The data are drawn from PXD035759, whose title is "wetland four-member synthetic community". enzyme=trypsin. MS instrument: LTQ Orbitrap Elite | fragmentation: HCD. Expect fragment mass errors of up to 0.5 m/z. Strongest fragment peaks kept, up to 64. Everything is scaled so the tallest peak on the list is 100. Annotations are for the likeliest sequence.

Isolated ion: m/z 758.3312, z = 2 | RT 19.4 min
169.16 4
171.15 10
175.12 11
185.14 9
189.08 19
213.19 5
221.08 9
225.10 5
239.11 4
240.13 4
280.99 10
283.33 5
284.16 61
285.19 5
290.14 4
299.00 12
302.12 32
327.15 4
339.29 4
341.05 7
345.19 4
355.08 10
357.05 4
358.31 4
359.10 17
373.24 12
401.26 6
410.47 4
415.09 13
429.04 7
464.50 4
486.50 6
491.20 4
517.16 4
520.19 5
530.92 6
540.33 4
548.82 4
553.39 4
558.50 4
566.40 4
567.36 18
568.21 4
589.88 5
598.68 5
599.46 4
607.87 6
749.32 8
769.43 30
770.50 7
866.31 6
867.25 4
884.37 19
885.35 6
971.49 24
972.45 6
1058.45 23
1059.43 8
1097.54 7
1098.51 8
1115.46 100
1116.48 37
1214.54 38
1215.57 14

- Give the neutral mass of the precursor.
  That works out to 1514.648 Da: (m/z − 1.00728) × 2.

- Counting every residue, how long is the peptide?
  Length: 14 residues.

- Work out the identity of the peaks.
  175.12 y1, 290.14 y2, 567.36 y4, 769.43 y6, 884.37 y7, 971.49 y8, 1058.45 y9, 1115.46 y10, 1214.54 y11, 607.87 y11^2, 189.08 b2, 302.12 b3, 401.26 b4, 866.31 y7-H2O, 1097.54 y10-H2O, 1098.51 y10-NH3, 171.15 b2-H2O, 284.16 b3-H2O, 373.24 a4, 749.32 parent-H2O^2, 568.21 y4 13C, 770.50 y6 13C, 885.35 y7 13C, 972.45 y8 13C, 1059.43 y9 13C, 1116.48 y10 13C, 1215.57 y11 13C

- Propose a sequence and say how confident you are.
  - TSLVGSSDSDNYDR, probability 0.99

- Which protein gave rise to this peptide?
  Probable pectate lyase C (Ccel_2243, B8I4T1, Ruminiclostridium cellulolyticum), residues 212 to 225.

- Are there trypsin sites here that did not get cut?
  Count: 0.

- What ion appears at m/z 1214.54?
  That's y11 at m/z 1214.54, in other words the last 11 residues (VGSSDSDNYDR), charge 1+.